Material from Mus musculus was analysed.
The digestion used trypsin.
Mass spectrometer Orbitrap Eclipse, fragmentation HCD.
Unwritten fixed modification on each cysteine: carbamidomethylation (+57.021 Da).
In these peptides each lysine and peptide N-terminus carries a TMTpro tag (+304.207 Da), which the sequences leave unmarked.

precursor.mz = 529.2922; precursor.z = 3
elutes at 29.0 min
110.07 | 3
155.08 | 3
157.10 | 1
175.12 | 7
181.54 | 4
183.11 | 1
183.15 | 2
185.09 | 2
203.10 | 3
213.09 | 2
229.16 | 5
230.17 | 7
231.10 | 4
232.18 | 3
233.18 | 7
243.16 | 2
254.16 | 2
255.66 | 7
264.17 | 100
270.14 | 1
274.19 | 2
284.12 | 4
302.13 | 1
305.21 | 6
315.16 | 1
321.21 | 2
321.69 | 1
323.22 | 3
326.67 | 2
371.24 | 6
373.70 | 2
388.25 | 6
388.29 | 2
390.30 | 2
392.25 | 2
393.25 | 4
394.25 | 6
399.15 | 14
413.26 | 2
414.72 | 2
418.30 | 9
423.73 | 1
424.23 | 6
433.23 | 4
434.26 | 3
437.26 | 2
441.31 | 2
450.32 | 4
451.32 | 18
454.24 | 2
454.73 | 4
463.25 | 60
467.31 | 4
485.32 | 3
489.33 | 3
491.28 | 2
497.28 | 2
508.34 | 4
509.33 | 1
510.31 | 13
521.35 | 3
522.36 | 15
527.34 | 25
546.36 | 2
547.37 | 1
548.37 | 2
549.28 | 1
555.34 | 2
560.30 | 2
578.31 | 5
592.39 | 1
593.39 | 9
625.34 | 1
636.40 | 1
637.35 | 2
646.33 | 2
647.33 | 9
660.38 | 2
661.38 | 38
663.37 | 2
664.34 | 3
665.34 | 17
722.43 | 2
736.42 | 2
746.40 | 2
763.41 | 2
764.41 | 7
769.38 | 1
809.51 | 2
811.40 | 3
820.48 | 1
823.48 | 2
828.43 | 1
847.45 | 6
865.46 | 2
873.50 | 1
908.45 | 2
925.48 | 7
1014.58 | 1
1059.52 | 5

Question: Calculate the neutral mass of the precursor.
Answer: 1584.855 Da, found by subtracting 1.00728 from the m/z and multiplying the difference by 3.

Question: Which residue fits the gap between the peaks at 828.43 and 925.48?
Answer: It works out to 97.05, which fits proline (P) (residue mass 97.05).

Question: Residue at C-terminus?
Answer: The residue is arginine (R).

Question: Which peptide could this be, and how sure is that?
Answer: LAGDPGEDPRVR - 0.99

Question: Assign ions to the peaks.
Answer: 155.08 internal-PG, 175.12 y_1, 185.09 internal-DP-CO, 213.09 internal-DP, 254.16 internal-PR, 255.66 y_4-NH3^2+, 264.17 y_4^2+, 274.19 y_2, 284.12 internal-PGE, 305.21 intact tag, 321.69 y_5^2+, 390.30 a_1, 399.15 internal-DPGE, 413.26 y_3-NH3, 414.72 y_7^2+, 418.30 b_1, 454.24 y_8-H2O^2+, 454.73 y_8-NH3^2+, 463.25 y_8^2+, 489.33 b_2, 509.33 y_4-H2O, 510.31 y_4-NH3, 527.34 y_4, 546.36 b_3, 625.34 y_5-NH3, 661.38 b_4, 811.40 y_7-NH3, 828.43 y_7, 908.45 y_8-NH3, 925.48 y_8, 1059.52 b_8

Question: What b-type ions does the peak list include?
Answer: b1, b2, b3, b4 and b8.

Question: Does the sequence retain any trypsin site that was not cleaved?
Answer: Missed cleavage count: 1; located after R10.